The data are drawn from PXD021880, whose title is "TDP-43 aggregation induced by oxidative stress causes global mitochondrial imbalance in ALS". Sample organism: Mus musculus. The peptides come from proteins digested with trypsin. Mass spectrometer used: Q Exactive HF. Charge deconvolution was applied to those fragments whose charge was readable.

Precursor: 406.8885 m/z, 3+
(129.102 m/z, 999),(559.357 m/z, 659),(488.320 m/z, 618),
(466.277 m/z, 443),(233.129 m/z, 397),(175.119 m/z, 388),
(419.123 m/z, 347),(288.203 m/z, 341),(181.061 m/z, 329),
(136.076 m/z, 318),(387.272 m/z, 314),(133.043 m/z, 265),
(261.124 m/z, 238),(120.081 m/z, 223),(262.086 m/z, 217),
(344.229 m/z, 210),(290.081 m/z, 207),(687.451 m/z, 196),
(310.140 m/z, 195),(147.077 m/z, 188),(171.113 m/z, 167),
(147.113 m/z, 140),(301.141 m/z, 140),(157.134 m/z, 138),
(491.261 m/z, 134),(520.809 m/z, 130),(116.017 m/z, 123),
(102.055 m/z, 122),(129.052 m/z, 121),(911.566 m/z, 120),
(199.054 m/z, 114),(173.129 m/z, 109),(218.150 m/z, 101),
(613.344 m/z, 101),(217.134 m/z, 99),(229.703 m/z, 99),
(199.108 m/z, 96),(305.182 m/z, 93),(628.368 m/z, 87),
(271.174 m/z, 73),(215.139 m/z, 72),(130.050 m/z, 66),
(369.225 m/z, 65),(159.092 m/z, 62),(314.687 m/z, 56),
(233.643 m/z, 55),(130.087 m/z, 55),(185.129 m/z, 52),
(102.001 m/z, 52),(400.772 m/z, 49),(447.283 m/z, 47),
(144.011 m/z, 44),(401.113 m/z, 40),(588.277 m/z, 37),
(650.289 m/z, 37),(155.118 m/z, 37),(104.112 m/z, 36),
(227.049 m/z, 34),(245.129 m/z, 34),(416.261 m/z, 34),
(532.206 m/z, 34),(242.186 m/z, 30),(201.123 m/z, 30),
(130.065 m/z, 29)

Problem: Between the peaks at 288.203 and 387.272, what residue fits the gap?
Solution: For a gap of 99.069, the match is valine (V), with residue mass 99.068.

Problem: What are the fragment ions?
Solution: y1 +R (175.119), y2 +I (288.203), y3 +V (387.272), y4 +T (488.320), y5 +A (559.357), y6 +K (687.451), y6^2 (344.229), y7^2 +I (400.772), b2 +C(cam)E (290.081), b3 +E (419.123), b4 +I (532.206), y2-NH3 (271.174), y8-H2O (911.566), y9-H2O^2 (520.809), b3-H2O (401.113), a1 (133.043), a2 (262.086), int. TV-CO (173.129), int. TV (201.123), int. IK (242.186), immonium E (102.055)

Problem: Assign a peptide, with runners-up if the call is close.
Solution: C(cam)EEIKATVIR (prob. 99%)

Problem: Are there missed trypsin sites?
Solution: Missed sites: 1, after K5.

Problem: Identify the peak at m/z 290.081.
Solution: At m/z 290.081: b2, corresponding to the first 2 residues (CE), charge 1+.

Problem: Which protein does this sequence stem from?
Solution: Keratin, type II cuticular Hb1 (Krt81, Q9ERE2), residues 301 to 310; it is shared, with other genes numbering 1.